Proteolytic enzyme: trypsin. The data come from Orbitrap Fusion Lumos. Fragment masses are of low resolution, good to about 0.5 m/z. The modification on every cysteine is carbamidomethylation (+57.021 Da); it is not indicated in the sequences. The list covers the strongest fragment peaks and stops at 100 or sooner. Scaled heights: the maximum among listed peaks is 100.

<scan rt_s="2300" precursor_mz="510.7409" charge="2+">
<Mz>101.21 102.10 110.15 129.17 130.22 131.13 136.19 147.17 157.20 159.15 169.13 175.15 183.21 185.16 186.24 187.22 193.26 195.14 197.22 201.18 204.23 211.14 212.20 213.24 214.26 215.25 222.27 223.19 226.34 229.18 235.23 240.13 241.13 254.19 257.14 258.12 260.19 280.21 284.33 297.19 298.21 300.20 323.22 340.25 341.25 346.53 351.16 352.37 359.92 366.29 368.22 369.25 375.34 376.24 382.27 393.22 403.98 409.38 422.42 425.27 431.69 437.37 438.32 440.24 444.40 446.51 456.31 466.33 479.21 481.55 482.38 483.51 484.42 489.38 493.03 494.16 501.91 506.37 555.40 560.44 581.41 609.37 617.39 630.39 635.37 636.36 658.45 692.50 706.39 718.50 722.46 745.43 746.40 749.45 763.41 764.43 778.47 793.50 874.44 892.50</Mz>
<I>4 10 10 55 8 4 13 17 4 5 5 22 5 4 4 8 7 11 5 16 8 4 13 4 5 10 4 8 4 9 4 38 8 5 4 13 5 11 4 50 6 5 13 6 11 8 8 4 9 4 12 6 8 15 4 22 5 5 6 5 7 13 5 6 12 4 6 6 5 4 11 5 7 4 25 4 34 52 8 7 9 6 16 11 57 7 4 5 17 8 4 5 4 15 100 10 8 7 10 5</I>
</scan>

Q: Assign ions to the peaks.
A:
  175.15 y1 +R
  393.22 y2 +W(diox)
  506.37 y3 +L
  635.37 y4 +E
  706.39 y5 +A
  763.41 y6 +G
  258.12 b2 +EQ
  376.24 y2-NH3
  745.43 y6-H2O
  874.44 y7-NH3
  240.13 b2-H2O
  297.19 b3-H2O
  368.22 b4-H2O
  102.10 a1
  501.91 precursor-H2O++
  636.36 y4 isotope
  764.43 y6 isotope

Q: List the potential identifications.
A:
- EQGAELW(diox)R [fairly confident, 90%]

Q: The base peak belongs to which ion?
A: m/z 763.41: y6, the last 6 residues (GAELWR), charge 1+.

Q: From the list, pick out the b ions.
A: b2.

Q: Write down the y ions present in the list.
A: y1, y2, y3, y4, y5 and y6.

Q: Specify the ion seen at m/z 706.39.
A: The ion observed at m/z 706.39 is y5. It represents the last 5 residues (AELWR), charge 1+.